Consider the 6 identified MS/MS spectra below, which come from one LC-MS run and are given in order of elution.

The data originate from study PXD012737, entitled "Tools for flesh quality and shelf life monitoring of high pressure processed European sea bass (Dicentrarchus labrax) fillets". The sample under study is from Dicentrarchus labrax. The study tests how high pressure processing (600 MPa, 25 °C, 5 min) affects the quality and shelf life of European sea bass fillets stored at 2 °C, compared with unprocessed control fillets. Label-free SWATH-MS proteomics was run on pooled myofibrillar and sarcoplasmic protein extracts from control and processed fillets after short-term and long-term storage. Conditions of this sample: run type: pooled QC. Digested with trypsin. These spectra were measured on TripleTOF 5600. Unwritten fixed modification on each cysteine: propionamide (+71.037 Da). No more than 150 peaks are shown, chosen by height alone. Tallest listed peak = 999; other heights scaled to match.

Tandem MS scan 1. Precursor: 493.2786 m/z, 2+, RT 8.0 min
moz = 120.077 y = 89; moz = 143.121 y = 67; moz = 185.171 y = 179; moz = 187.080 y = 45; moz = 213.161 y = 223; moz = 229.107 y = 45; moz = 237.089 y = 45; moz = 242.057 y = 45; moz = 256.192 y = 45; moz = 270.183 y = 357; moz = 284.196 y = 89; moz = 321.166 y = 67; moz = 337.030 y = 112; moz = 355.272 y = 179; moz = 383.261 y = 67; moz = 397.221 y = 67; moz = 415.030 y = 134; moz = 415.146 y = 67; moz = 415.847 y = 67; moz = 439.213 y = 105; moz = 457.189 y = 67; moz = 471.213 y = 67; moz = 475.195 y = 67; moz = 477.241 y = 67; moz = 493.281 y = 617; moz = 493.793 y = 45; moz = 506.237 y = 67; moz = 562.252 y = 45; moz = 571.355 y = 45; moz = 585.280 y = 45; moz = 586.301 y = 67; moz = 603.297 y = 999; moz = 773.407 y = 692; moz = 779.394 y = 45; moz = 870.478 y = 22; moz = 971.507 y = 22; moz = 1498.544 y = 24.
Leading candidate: VIGLPGQCK
P(correct): 0.99
Modified residues: only the fixed ones; Error: +0.0 ppm
Labelled peaks: 321.166 is y2, 506.237 is y4, 603.297 is y5, 773.407 is y7, 213.161 is b2, 270.183 is b3, 383.261 is b4, 355.272 is a4, 493.281 is precursor(2+), 284.196 is internal IGL, 457.189 is internal PGQC

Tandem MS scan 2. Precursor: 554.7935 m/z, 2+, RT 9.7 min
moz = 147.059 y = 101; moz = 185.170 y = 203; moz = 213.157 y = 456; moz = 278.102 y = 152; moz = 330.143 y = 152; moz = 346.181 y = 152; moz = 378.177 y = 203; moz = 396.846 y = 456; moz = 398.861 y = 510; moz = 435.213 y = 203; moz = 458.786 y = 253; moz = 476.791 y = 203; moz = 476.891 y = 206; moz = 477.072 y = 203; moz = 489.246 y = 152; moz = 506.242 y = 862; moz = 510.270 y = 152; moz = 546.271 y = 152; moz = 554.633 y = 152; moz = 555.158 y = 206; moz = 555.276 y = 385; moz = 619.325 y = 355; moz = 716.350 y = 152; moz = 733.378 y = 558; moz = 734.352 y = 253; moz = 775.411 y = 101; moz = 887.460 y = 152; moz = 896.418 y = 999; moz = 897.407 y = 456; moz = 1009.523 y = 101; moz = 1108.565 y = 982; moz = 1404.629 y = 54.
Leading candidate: VIYNIAGCGK
P(correct): 0.99
Modified residues: only the fixed ones; Error: -2.0 ppm
Labelled peaks: 378.177 is y3, 506.242 is y5, 619.325 is y6, 733.378 is y7, 896.418 is y8, 1009.523 is y9, 213.157 is b2, 716.350 is y7-17, 887.460 is b8-18, 546.271 is precursor-17(2+)

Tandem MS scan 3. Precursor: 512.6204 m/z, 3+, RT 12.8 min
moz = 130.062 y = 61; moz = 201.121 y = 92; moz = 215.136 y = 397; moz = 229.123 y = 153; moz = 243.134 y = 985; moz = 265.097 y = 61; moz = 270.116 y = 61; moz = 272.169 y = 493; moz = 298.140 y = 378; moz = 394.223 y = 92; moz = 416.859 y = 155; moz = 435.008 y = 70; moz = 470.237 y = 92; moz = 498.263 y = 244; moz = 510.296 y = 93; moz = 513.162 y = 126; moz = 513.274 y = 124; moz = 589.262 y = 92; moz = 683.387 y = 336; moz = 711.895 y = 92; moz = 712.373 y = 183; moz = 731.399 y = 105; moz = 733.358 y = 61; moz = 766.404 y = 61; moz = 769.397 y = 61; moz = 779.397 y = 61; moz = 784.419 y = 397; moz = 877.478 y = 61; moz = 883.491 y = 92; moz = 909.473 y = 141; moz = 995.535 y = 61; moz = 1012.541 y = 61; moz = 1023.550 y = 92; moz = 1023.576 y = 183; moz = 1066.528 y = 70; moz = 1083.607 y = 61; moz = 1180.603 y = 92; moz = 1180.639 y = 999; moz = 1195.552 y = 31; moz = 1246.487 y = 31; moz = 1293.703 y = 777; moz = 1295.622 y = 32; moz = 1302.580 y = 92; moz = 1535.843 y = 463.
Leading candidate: IELPAEVTGKPEPR
P(correct): 0.99
Modified residues: none; Error: +2.5 ppm
Labelled peaks: 272.169 is y2, 498.263 is y4, 683.387 is y6, 784.419 is y7, 883.491 is y8, 1012.541 is y9, 1180.639 is y11, 1293.703 is y12, 711.895 is y13(2+), 243.134 is b2, 766.404 is y7-18, 995.535 is y9-17, 1066.528 is y10-17, 215.136 is a2, 1535.843 is precursor, 201.121 is internal VT, 298.140 is internal PAE

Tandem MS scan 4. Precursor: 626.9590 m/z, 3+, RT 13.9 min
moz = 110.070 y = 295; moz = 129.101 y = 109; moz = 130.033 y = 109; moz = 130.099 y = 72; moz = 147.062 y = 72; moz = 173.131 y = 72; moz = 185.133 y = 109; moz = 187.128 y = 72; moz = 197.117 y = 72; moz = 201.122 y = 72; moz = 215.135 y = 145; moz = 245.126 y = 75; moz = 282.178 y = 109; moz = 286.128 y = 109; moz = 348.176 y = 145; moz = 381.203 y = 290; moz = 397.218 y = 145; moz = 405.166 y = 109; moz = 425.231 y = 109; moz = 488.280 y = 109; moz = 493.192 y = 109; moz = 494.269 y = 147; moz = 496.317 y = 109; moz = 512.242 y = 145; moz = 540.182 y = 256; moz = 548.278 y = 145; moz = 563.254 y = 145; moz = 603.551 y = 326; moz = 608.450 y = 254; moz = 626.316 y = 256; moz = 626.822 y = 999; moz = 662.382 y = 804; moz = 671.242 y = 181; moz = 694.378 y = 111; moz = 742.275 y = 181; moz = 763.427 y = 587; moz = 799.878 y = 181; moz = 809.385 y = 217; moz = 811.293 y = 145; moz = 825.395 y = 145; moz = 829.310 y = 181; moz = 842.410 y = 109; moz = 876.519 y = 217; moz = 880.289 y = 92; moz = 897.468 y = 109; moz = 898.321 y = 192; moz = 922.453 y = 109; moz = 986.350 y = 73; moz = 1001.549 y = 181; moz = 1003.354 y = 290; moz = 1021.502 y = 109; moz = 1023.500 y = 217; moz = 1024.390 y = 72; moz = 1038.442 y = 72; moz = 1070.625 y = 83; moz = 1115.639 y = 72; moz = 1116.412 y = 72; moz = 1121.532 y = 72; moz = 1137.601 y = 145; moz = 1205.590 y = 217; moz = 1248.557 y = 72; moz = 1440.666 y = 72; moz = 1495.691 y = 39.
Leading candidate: HNNCMASCLTPAIYAK
P(correct): 0.90
Modified residues: only the fixed ones; Error: -1.8 ppm
Labelled peaks: 662.382 is y6, 763.427 is y7, 876.519 is y8, 1137.601 is y10, 671.242 is b5, 742.275 is b6, 829.310 is b7, 1003.354 is b8, 129.101 is y1-18, 201.122 is y2-17, 1495.691 is y13-18, 811.293 is b7-18, 110.070 is immonium H

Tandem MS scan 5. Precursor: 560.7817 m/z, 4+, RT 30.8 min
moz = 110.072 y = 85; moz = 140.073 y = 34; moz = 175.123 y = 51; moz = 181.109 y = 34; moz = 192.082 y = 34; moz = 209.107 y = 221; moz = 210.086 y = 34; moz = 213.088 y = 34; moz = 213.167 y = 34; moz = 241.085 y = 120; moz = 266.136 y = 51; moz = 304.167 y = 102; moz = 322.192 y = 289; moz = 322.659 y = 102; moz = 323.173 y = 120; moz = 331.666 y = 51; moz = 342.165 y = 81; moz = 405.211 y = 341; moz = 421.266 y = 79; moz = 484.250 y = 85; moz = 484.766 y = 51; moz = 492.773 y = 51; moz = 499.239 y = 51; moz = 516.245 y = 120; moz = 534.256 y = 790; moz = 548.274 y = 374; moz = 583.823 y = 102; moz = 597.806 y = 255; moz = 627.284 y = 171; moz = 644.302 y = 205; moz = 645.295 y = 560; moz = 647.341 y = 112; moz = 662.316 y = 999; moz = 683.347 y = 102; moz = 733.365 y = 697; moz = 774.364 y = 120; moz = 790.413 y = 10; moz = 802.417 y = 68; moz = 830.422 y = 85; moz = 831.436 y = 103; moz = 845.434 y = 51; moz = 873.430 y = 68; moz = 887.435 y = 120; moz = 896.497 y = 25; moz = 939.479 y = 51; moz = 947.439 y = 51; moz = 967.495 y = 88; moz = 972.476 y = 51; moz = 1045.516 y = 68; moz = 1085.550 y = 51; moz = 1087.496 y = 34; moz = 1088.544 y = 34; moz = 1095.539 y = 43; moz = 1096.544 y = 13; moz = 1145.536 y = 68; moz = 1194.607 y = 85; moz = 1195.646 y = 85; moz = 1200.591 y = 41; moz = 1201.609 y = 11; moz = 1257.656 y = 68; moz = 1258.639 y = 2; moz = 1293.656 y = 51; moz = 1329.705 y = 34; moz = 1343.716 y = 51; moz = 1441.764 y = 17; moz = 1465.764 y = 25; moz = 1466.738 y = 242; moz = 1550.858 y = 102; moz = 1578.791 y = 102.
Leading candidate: AHLVFDFHQVVDGLQETER
P(correct): 0.99
Modified residues: none; Error: -2.0 ppm
Labelled peaks: 175.123 is y1, 304.167 is y2, 405.211 is y3, 534.256 is y4, 662.316 is y5, 331.666 is y5(2+), 947.439 is y8, 209.107 is b2, 322.192 is b3, 683.347 is b6, 830.422 is b7, 967.495 is b8, 484.250 is b8(2+), 1095.539 is b9, 548.274 is b9(2+), 1194.607 is b10, 597.806 is b10(2+), 1293.656 is b11, 647.341 is b11(2+), 733.365 is b13(2+), 1578.791 is b14, 516.245 is y4-18, 644.302 is y5-18, 645.295 is y5-17, 322.659 is y5-18(2+), 845.434 is b15-17(2+), 181.109 is a2, 110.072 is immonium H, 1096.544 is b9 isotope

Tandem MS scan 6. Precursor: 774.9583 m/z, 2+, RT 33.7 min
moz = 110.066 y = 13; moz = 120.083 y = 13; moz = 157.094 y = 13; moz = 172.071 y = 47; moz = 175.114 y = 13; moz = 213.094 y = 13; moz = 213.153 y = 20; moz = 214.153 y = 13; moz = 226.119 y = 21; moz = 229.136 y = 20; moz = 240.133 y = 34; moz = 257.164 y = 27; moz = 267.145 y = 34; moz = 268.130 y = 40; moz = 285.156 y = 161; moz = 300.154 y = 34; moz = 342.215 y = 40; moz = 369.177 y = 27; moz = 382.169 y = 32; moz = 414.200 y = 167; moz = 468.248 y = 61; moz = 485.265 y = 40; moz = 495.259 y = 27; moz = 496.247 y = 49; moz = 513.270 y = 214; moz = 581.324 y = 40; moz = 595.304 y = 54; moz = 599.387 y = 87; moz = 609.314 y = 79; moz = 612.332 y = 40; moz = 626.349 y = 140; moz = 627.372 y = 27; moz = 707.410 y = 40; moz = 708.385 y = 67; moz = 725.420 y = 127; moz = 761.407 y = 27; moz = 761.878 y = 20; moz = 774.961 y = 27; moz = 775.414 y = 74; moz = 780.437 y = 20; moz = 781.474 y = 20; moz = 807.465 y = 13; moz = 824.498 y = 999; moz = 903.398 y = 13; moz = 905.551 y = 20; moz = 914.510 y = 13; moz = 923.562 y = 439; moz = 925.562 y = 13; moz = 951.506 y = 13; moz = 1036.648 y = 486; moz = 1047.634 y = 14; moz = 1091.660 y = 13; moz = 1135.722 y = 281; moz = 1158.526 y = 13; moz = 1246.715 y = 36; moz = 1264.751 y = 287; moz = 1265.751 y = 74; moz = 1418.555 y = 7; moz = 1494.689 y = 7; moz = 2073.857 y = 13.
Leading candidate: NGLEVIVPQPLTIR
P(correct): 0.99
Modified residues: none; Error: -1.0 ppm
Labelled peaks: 599.387 is y5, 824.498 is y7, 923.562 is y8, 1036.648 is y9, 1135.722 is y10, 1264.751 is y11, 172.071 is b2, 285.156 is b3, 414.200 is b4, 513.270 is b5, 626.349 is b6, 725.420 is b7, 807.465 is y7-17, 905.551 is y8-18, 267.145 is b3-18, 268.130 is b3-17, 495.259 is b5-18, 496.247 is b5-17, 609.314 is b6-17, 707.410 is b7-18, 708.385 is b7-17, 257.164 is a3, 774.961 is precursor(2+), 226.119 is internal PQ, 300.154 is internal GLE, 1265.751 is y11 isotope